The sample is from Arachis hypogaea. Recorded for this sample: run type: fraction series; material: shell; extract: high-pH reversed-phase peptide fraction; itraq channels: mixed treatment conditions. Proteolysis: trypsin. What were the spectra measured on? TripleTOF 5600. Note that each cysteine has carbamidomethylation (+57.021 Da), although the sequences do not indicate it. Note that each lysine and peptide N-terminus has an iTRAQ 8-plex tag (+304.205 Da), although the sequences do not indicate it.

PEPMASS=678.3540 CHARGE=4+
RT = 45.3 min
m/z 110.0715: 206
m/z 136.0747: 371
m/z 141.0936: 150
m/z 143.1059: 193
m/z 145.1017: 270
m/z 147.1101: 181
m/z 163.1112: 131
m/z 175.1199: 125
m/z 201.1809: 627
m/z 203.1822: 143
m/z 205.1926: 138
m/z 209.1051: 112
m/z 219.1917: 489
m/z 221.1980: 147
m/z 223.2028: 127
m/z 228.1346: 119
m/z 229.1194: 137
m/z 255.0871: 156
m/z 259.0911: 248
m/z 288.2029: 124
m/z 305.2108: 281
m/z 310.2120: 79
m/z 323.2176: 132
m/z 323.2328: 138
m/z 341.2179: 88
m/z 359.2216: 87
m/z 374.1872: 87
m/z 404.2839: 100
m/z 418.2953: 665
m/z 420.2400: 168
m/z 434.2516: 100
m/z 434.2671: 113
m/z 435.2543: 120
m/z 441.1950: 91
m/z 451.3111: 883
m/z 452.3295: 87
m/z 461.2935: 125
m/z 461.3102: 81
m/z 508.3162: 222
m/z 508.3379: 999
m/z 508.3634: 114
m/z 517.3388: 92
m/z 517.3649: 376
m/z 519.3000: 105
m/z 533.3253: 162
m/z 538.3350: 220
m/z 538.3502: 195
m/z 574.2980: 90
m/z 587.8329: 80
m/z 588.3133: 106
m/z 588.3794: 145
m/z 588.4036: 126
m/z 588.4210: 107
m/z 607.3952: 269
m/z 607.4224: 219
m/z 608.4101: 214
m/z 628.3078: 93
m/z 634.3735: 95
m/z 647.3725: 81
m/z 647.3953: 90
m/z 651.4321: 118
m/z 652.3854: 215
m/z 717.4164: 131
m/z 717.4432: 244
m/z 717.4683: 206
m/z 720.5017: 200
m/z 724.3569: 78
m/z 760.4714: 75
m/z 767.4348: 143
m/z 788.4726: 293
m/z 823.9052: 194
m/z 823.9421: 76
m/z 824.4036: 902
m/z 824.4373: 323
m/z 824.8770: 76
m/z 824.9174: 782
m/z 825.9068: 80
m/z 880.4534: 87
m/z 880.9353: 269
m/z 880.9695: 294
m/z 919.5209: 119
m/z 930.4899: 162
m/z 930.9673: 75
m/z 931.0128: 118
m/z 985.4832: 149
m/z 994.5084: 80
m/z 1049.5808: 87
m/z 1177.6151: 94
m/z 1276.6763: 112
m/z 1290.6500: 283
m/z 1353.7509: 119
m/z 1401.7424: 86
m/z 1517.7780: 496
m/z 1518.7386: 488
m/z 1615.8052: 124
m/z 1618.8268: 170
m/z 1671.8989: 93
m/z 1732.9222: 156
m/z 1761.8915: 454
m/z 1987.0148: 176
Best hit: LVAEAMEVEMHAGLASDGGSK, probability 99%
Formula: C101[13C]14H192N30[15N]2O38S2; Explained intensity: 19%; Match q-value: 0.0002; Neutral mass: 2709.387 Da
Ion assignments: Imm-H at 110.07; intact tag at 305.21; b1 at 418.30; y1 at 451.31; b2 at 517.36; y2 at 538.35; b3 at 588.40; y4-H2O at 634.37; y4 at 652.39; b4 at 717.44; b5 at 788.47; b6 at 919.52; b9 at 1276.68; b12 at 1615.81